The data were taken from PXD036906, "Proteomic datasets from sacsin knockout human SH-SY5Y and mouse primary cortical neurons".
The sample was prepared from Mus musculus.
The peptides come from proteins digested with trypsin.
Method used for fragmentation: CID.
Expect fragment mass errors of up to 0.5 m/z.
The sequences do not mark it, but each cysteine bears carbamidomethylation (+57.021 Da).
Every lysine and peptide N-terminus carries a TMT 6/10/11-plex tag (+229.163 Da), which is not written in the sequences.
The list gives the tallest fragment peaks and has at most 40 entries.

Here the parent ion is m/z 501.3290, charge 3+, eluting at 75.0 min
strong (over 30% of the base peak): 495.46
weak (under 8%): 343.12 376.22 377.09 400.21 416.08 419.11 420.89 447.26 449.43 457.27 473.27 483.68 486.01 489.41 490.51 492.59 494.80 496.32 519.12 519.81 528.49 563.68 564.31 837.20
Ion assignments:
* 376.22 = y1
* 447.26 = y2
* 343.12 = b1
* 400.21 = b2
* 420.89 = b6^2+
* 449.43 = b7^2+
* 528.49 = b9^2+
* 377.09 = y1 iso1
Match: IGITILGTGAK 0.99
Chemical formula: C63[13C]8H126N14[15N]2O18; Precursor mass error: +0.4 ppm; Explained intensity: 16%; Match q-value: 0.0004; Source protein: Acetoacetyl-CoA synthetase (Aacs, Q9D2R0); Protein positions: 373-383; Organism: Mus musculus; Precursor neutral mass: 1500.965 Da; Order not fixed by the main ion series: I3-L6, T8-G9